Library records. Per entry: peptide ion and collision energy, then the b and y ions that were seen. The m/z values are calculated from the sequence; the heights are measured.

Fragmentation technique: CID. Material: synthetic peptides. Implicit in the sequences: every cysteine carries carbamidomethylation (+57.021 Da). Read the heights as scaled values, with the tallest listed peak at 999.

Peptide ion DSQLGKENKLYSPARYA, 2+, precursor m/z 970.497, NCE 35
331.125 / 6 [b3] | 409.219 / 4 [y3] | 444.209 / 4 [b4] | 480.257 / 7 [y4] | 501.230 / 7 [b5] | 557.299 / 9 [b10(2+)] | 577.309 / 40 [y5] | 629.325 / 5 [b6] | 656.338 / 4 [y11(2+)] | 664.341 / 53 [y6] |
682.346 / 5 [b12(2+)] | 720.386 / 9 [y12(2+)] | 748.896 / 31 [y13(2+)] | 758.368 / 12 [b7] | 766.391 / 8 [b14(2+)] | 805.438 / 23 [y14(2+)] | 827.405 / 52 [y7] | 844.442 / 30 [b15(2+)] | 869.468 / 12 [y15(2+)] | 872.411 / 11 [b8] |
912.984 / 999 [y16(2+)] | 925.973 / 62 [b16(2+)] | 940.489 / 64 [y8] | 1000.506 / 11 [b9] | 1068.584 / 15 [y9] | 1113.590 / 16 [b10] | 1182.627 / 42 [y10] | 1276.653 / 21 [b11] | 1311.669 / 38 [y11] | 1363.685 / 24 [b12] |
1439.764 / 11 [y12] | 1460.738 / 1 [b13] | 1496.786 / 26 [y13] | 1531.775 / 2 [b14] | 1609.870 / 4 [y14]

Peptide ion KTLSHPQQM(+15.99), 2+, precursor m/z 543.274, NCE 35
166.053 / 11 [y1] | 215.637 / 13 [b4(2+)] | 230.150 / 50 [b2] | 294.112 / 95 [y2] | 328.645 / 16 [y5(2+)] | 343.234 / 55 [b3] | 396.722 / 33 [b7(2+)] | 422.170 / 48 [y3] | 430.266 / 69 [b4] | 460.751 / 380 [b8(2+)] |
479.227 / 74 [y8(2+)] | 519.223 / 999 [y4] | 567.325 / 674 [b5] | 656.282 / 138 [y5] | 743.314 / 100 [y6] | 792.436 / 176 [b7] | 856.398 / 149 [y7] | 920.495 / 160 [b8] | 957.446 / 138 [y8]

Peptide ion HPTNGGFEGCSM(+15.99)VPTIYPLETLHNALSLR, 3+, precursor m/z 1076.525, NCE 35
337.203 / 6 [y6(2+)] | 356.164 / 4 [b7(2+)] | 375.235 / 45 [y3] | 405.733 / 25 [y7(2+)] | 449.196 / 3 [b9(2+)] | 450.210 / 8 [b4] | 462.275 / 4 [y8(2+)] | 488.319 / 20 [y4] | 507.231 / 9 [b5] | 512.799 / 29 [y9(2+)] |
529.211 / 67 [b10(2+)] | 559.356 / 43 [y5] | 564.253 / 38 [b6] | 577.320 / 12 [y10(2+)] | 646.245 / 10 [b12(2+)] | 673.399 / 208 [y6] | 682.388 / 350 [y12(2+)] | 695.779 / 47 [b13(2+)] | 711.321 / 39 [b7] | 763.920 / 316 [y13(2+)] |
810.458 / 283 [y7] | 820.462 / 121 [y14(2+)] | 840.363 / 54 [b8] | 851.372 / 64 [b16(2+)] | 897.385 / 58 [b9] | 919.512 / 516 [y16(2+)] | 923.542 / 173 [y8] | 932.903 / 103 [b17(2+)] | 969.046 / 85 [y17(2+)] | 981.430 / 68 [b18(2+)] |
1024.590 / 275 [y9] | 1037.972 / 89 [b19(2+)] | 1042.564 / 75 [y18(2+)] | 1057.416 / 68 [b10] | 1102.493 / 8 [b20(2+)] | 1144.448 / 23 [b11] | 1153.017 / 8 [b21(2+)] | 1153.632 / 130 [y10] | 1166.095 / 70 [y20(2+)] | 1194.606 / 180 [y21(2+)] |
1209.559 / 50 [b22(2+)] | 1259.127 / 16 [y22(2+)] | 1266.716 / 48 [y11] | 1278.088 / 87 [b23(2+)] | 1291.483 / 55 [b12] | 1332.662 / 33 [y23(2+)] | 1335.110 / 41 [b24(2+)] | 1361.172 / 7 [y24(2+)] | 1363.769 / 742 [y12] | 1370.628 / 19 [b25(2+)] |
1389.683 / 33 [y25(2+)] | 1390.551 / 230 [b13] | 1487.604 / 18 [b14] | 1497.228 / 999 [y27(2+)] | 1526.833 / 295 [y13] | 1588.652 / 14 [b15] | 1639.917 / 37 [y14] | 1701.736 / 69 [b16] | 1740.964 / 18 [y15] | 1838.017 / 159 [y16] |
1864.799 / 48 [b17] | 1961.852 / 3 [b18]

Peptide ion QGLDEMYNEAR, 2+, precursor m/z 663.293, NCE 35
246.156 / 231 [y2] | 299.171 / 108 [b3] | 375.199 / 199 [y3] | 392.176 / 14 [y6(2+)] | 414.198 / 102 [b4] | 456.698 / 20 [y7(2+)] | 489.242 / 876 [y4] | 514.211 / 56 [y8(2+)] | 543.241 / 85 [b5] | 570.753 / 71 [y9(2+)] |
599.264 / 68 [y10(2+)] | 652.305 / 999 [y5] | 674.281 / 35 [b6] | 783.345 / 846 [y6] | 837.345 / 67 [b7] | 912.388 / 460 [y7] | 951.388 / 25 [b8] | 1027.415 / 377 [y8] | 1080.430 / 73 [b9] | 1140.499 / 58 [y9] |
1151.467 / 54 [b10] | 1197.521 / 40 [y10]

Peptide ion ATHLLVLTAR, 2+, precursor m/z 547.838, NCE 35
173.092 / 4 [b2] | 175.119 / 13 [y1] | 246.156 / 39 [y2] | 268.663 / 2 [b5(2+)] | 280.182 / 3 [y5(2+)] | 310.151 / 173 [b3] | 318.197 / 1 [b6(2+)] | 347.204 / 150 [y3] | 393.266 / 2 [y7(2+)] | 423.235 / 267 [b4] |
460.288 / 207 [y4] | 461.795 / 999 [y8(2+)] | 512.319 / 80 [y9(2+)] | 536.319 / 202 [b5] | 559.356 / 382 [y5] | 635.388 / 148 [b6] | 672.440 / 621 [y6] | 748.472 / 125 [b7] | 785.524 / 334 [y7] | 849.519 / 32 [b8] |
920.556 / 7 [b9] | 922.583 / 36 [y8]

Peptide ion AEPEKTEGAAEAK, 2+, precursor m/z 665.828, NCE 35
201.087 / 7 [b2] | 218.150 / 14 [y2] | 298.140 / 1 [b3] | 328.666 / 1 [b6(2+)] | 338.169 / 1 [y7(2+)] | 347.193 / 6 [y3] | 418.230 / 9 [y4] | 421.698 / 1 [b8(2+)] | 427.182 / 8 [b4] | 452.740 / 8 [y9(2+)] |
457.217 / 16 [b9(2+)] | 489.267 / 5 [y5] | 492.735 / 13 [b10(2+)] | 517.262 / 1 [y10(2+)] | 546.288 / 28 [y6] | 555.277 / 5 [b5] | 557.257 / 67 [b11(2+)] | 565.788 / 999 [y11(2+)] | 592.775 / 3 [b12(2+)] | 630.309 / 20 [y12(2+)] |
656.325 / 113 [b6] | 675.331 / 23 [y7] | 776.378 / 77 [y8] | 785.368 / 23 [b7] | 842.389 / 2 [b8] | 904.473 / 44 [y9] | 913.426 / 31 [b9] | 984.463 / 16 [b10] | 1033.516 / 11 [y10] | 1113.506 / 30 [b11] |
1130.569 / 72 [y11] | 1184.543 / 16 [b12]

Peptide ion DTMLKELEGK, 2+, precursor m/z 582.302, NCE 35
204.134 / 273 [y2] | 217.082 / 79 [b2] | 288.155 / 2 [y5(2+)] | 295.154 / 1 [b5(2+)] | 333.177 / 53 [y3] | 348.122 / 140 [b3] | 352.203 / 17 [y6(2+)] | 408.745 / 44 [y7(2+)] | 416.218 / 7 [b7(2+)] | 446.261 / 154 [y4] |
461.206 / 103 [b4] | 474.265 / 482 [y8(2+)] | 480.739 / 4 [b8(2+)] | 509.250 / 3 [b9(2+)] | 524.789 / 999 [y9(2+)] | 575.304 / 226 [y5] | 589.301 / 15 [b5] | 703.398 / 558 [y6] | 718.344 / 110 [b6] | 816.483 / 455 [y7] |
831.428 / 84 [b7] | 947.523 / 167 [y8] | 960.471 / 372 [b8] | 1017.492 / 45 [b9] | 1048.571 / 2 [y9]

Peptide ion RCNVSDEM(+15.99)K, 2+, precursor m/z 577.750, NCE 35
294.148 / 283 [y2] | 317.139 / 45 [b2] | 362.663 / 57 [y6(2+)] | 366.658 / 128 [b6(2+)] | 423.191 / 428 [y3] | 431.180 / 39 [b7(2+)] | 431.182 / 39 [b3] | 499.700 / 999 [y8(2+)] | 530.250 / 848 [b4] | 538.218 / 432 [y4] |
625.250 / 220 [y5] | 724.318 / 173 [y6] | 732.309 / 952 [b6] | 838.361 / 19 [y7] | 861.352 / 551 [b7] | 1008.387 / 173 [b8]